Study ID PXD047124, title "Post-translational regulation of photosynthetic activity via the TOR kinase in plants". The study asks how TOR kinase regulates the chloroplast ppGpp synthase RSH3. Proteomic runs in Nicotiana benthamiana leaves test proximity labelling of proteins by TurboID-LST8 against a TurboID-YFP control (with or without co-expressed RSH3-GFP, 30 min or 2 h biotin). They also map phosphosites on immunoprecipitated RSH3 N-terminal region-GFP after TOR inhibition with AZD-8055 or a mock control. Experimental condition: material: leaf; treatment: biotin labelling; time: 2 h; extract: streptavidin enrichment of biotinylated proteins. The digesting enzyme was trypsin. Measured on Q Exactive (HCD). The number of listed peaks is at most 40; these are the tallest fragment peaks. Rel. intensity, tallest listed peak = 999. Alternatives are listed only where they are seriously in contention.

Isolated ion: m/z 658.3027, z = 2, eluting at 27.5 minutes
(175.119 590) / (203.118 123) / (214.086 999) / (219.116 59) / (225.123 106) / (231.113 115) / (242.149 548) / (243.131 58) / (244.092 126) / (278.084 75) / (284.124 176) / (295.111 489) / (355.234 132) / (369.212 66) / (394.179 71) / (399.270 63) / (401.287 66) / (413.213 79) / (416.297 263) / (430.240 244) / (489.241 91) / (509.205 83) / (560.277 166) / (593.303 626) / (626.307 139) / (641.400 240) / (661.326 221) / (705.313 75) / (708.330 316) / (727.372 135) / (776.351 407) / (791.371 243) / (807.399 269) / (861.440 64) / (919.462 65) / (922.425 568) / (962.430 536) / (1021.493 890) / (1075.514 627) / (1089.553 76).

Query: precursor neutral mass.
Computed: 1314.591 Da. Method: (m/z − 1.00728) × 2.

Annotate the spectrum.
175.119 is y(1) +R, 430.240 is y(4) +PGT, 593.303 is y(5) +Y, 708.330 is y(6) +D, 807.399 is y(7) +V, 509.205 is b(4), 413.213 is y(4)-NH3

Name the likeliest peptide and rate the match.
FMTEVDYPGTR
Probability correct: 99%
Another precursor seems to contribute: LQIWDTAGQER (2+), giving 242.149 is b(2), 355.234 is b(3), 489.241 is y(4), 560.277 is y(5), 661.326 is y(6), 776.351 is y(7), 962.430 is y(8), 1075.514 is y(9)